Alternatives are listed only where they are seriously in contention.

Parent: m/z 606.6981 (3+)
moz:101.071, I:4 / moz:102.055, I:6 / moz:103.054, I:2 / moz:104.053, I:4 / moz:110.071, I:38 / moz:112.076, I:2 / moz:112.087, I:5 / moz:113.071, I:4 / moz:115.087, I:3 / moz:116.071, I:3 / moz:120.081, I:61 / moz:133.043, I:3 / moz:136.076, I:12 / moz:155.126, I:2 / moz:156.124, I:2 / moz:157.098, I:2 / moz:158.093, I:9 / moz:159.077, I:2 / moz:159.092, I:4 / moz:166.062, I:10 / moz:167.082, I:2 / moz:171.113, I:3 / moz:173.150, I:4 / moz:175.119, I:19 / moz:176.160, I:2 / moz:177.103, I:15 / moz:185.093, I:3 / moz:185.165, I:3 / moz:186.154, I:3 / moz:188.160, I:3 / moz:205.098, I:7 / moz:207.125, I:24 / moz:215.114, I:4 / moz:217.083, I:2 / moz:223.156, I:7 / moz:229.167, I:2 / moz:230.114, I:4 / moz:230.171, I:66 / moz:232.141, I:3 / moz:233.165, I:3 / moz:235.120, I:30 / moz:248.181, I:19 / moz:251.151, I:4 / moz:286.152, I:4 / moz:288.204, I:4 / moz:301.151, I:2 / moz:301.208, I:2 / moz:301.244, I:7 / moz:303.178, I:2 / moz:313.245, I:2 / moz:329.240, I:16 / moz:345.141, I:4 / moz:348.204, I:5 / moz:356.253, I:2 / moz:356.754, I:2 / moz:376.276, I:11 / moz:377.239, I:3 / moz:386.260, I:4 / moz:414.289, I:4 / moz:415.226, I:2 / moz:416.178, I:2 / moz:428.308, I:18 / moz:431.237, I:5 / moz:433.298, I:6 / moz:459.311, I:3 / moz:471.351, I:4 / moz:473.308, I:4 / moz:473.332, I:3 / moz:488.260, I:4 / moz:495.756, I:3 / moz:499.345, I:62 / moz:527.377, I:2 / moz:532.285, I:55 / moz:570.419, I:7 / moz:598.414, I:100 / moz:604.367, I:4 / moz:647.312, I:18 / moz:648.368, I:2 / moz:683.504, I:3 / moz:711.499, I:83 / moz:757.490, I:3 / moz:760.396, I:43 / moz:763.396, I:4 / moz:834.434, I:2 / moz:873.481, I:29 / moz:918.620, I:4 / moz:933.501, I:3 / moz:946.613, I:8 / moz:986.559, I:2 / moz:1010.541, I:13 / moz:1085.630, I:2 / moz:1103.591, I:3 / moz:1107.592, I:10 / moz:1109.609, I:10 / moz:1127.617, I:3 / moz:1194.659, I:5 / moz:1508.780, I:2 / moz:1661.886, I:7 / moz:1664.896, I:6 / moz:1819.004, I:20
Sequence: [TMT6plex]-VVAVLPHILDTGAAGR
Confidence: very high
Mods: a TMT 6/10/11-plex tag on the N-terminus
Chemical formula: C79[13C]4H141N22[15N]O22
Theoretical neutral mass: 1817.0726 Da
Matched intensity: 68%
Cleavages seen: 14 of 15
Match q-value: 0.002
Source protein: Protein disulfide-isomerase A6 (PDIA6, Q15084)
Location: 298-313
Protein's organism: Homo sapiens
Measured neutral mass: 1817.072 Da
Order not fixed by the main ion series: G12-A13
Interpreted peaks:
110.071	imm(H)
112.087	imm(R-17)
158.093	y1-17
159.077	int. TG
171.113	int. VA
175.119	y1
207.125	int. PH-28
215.114	y2-17
217.083	int. DT
223.156	int. HI-28
230.114	int. TGA
230.171	whole tag
232.141	y2
235.120	int. PH
251.151	int. HI
286.152	y3-17
301.151	int. TGAA
301.244	a1
303.178	y3
329.240	b1
345.141	int. DTGA
348.204	int. LPH
428.308	b2
431.237	y5
471.351	a3
473.308	b7(2+)
499.345	b3
532.285	y6
570.419	a4
598.414	b4
647.312	y7
683.504	a5
711.499	b5
760.396	y8
873.481	y9
1010.541	y10
1107.592	y11

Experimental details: The sample originates from Homo sapiens. Conditions of this sample: strain: iPSC line with NKX2-1 GFP and SFTPC tdTomato reporters; material: iPSC-derived alveolar epithelial type 2 cells; genotype: doxycycline-inducible KRAS G12D in AAVS1; extract: whole proteome; tmt mix: doxycycline vs vehicle. The enzyme used for digestion was trypsin. Data were collected on Q Exactive HF-X. Charge deconvolution was applied to those fragments whose charge was readable.